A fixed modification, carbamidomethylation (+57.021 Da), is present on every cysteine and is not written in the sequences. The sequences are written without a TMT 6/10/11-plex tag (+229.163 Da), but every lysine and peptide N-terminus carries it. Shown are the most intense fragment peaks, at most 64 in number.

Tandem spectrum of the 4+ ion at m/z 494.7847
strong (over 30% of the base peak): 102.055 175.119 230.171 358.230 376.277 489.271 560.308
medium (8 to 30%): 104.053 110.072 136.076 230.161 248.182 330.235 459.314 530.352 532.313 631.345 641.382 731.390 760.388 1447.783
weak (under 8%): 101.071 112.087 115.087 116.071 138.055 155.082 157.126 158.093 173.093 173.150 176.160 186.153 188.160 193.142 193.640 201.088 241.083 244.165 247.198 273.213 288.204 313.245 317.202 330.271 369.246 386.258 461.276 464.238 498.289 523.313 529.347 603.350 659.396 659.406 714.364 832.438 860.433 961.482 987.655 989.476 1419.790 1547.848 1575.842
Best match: RETDEETKQILR - very high
Mods: only the fixed ones | Calculated mass: 1975.1104 Da | Bond coverage: 8 of 11 | Protein match: DNA-directed RNA polymerase III subunit RPC4 (POLR3D, P05423) | Organism: Homo sapiens | Residues whose order the peaks leave open: E2-D4, T7-K8
Interpreted peaks: 101.071 Imm-Q, 102.055 Imm-E, 112.087 Imm-R-17, 158.093 y(1)-17, 175.119 y(1), 193.640 b(1)^2+, 230.171 intact tag, 288.204 y(2), 498.289 b(2)-17, 529.347 y(4), 714.364 b(4)-17, 731.390 b(4), 832.438 a(5), 860.433 b(5), 961.482 a(6), 987.655 y(6), 989.476 b(6), 1419.790 a(8), 1447.783 b(8), 1547.848 a(9), 1575.842 b(9)

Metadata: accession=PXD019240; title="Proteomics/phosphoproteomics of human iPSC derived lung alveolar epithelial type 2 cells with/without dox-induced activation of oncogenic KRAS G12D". Species of origin: Homo sapiens. Experimental condition: strain: iPSC line with NKX2-1 GFP and SFTPC tdTomato reporters; material: iPSC-derived alveolar epithelial type 2 cells; genotype: doxycycline-inducible KRAS G12D in AAVS1; extract: whole proteome; tmt mix: doxycycline vs vehicle. The digest was prepared with trypsin. Instrument for these spectra: Q Exactive HF-X. Multiply charged fragments may be listed at their singly charged m/z, since the data were charge-deconvoluted.